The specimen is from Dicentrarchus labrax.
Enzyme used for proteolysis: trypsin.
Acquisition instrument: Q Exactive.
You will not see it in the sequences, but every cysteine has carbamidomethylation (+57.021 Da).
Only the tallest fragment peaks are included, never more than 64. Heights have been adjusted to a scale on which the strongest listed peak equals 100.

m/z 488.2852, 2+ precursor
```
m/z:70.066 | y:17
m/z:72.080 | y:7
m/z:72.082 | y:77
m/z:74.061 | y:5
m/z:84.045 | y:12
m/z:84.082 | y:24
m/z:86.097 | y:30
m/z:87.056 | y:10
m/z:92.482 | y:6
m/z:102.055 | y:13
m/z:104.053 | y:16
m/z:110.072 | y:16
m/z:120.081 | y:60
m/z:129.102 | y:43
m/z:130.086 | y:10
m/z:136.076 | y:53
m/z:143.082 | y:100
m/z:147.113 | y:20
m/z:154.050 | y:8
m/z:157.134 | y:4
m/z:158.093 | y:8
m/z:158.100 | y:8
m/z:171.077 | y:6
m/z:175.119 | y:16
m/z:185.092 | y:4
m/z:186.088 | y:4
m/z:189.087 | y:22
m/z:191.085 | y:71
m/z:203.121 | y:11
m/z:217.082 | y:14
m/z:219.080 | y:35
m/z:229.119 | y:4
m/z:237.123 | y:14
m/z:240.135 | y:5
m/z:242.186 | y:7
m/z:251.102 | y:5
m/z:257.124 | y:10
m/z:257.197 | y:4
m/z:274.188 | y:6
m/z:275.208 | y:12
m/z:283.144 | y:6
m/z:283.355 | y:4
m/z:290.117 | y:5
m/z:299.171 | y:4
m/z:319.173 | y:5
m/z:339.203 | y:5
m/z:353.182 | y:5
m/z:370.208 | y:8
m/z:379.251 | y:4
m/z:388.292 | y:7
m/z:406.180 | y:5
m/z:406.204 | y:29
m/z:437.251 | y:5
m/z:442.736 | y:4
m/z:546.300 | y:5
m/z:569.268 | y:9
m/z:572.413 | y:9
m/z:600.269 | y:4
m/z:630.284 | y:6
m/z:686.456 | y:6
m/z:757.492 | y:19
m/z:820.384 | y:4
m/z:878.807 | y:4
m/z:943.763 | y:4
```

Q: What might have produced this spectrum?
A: SMANALLKK
Posterior probability: 0.99
Other possibilities: nothing close

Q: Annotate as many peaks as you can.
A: 191.085 [a2]; 129.102 [y1-18]; 219.080 [b2]; 86.097 [immonium L/I]; 84.082 [immonium K-17]; 147.113 [y1]; 757.492 [y7]; 104.053 [immonium M]; 275.208 [y2]; 257.124 [internal ANA]; 87.056 [immonium N]; 130.086 [y1-17]; 572.413 [y5]; 370.208 [internal ANAL]; 388.292 [y3]; 686.456 [y6]; 290.117 [b3]; 299.171 [internal NAL]; 379.251 [y7^2]; 257.197 [y2-18]